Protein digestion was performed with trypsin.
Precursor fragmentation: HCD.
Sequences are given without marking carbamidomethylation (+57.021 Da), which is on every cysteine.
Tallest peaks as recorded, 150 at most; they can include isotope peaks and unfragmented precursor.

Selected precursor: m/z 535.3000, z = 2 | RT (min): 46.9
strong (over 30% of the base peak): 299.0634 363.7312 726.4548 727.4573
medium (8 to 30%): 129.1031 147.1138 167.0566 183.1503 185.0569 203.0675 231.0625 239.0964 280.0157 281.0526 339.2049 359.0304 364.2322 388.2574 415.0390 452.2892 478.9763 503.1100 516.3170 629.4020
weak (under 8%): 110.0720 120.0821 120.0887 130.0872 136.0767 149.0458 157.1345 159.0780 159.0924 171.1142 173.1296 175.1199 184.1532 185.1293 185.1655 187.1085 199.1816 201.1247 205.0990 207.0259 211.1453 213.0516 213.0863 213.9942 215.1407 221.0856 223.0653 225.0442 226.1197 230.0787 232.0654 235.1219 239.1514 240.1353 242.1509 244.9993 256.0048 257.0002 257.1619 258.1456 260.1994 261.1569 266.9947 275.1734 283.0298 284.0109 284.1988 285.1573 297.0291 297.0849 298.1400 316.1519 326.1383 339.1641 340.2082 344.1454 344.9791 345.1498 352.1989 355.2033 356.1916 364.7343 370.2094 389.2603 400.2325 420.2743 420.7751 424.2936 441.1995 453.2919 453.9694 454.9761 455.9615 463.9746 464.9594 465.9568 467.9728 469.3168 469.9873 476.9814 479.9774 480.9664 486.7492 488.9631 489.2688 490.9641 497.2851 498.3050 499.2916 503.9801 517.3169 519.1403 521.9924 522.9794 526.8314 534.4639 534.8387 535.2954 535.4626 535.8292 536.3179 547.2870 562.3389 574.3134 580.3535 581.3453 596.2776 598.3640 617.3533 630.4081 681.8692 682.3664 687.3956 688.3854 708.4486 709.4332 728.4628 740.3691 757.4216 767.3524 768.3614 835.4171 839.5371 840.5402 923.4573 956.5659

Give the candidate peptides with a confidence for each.
DN[Deamidated]LPIQIQK
How sure: firm, 99%

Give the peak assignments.
726.45 = y6, 727.46 = y6 13C, 363.73 = y6^2, 231.06 = b2, 339.20 = internal PIQ, 364.23 = y6^2 13C, 516.32 = y4, 388.26 = y3, 629.40 = y5, 203.07 = a2, 452.29 = internal LPIQ, 129.10 = y1-H2O, 147.11 = y1, 728.46 = y6 13C2, 275.17 = y2, 499.29 = y4-NH3, 258.15 = y2-NH3, 130.09 = y1-NH3, 340.21 = internal PIQ 13C, 498.31 = y4-H2O, 420.27 = y7^2, 344.15 = b3, 839.54 = y7, 316.15 = a3, 517.32 = y4 13C, 630.41 = y5 13C, 232.07 = b2 13C, 420.78 = y7^2 13C, 453.29 = internal LPIQ 13C, 257.16 = y2-H2O, 840.54 = y7 13C, 364.73 = y6^2 13C2, 389.26 = y3 13C, 370.21 = internal QIQ, 441.20 = b4, 709.43 = y6-NH3, 213.05 = b2-H2O, 326.14 = b3-H2O, 345.15 = b3 13C

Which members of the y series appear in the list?
y1, y2, y3, y4, y5, y6 and y7.

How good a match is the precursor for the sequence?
+3.7 ppm, based on a calculated m/z of 535.2980.